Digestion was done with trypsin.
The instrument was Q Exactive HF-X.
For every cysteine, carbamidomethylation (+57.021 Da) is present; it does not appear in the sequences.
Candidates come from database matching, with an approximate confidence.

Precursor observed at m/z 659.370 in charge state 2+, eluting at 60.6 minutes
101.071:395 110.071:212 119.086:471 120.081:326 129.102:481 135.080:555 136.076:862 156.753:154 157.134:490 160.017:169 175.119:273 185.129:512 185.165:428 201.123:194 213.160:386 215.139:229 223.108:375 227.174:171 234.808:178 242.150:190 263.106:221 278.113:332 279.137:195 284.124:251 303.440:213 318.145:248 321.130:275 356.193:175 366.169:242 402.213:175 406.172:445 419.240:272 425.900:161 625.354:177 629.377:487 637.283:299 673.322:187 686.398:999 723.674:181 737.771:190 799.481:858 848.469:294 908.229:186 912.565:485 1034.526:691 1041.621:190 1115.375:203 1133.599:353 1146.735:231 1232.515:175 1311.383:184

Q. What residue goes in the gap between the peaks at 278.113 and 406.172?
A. Difference 128.059, in line with glutamine (Q) (residue mass 128.059).

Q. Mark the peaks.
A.
686.40: y6
136.08: imm(Y)
799.48: y7
629.38: y5
912.57: y8
406.17: b3
101.07: imm(Q)
278.11: b2
120.08: imm(F)
175.12: y1
419.24: y3
356.19: internal NQL
402.21: y3-NH3

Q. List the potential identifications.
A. YNQLLGPLPFR
Conf.: secure

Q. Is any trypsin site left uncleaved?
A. No.

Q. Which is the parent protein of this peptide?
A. PGL/p-HBAD biosynthesis rhamnosyltransferase (Rv2962c, P9WN09, Mycobacterium tuberculosis), residues 82 to 92.

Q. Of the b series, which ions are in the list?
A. b2 and b3.

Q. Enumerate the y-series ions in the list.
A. y1, y3, y5, y6, y7 and y8.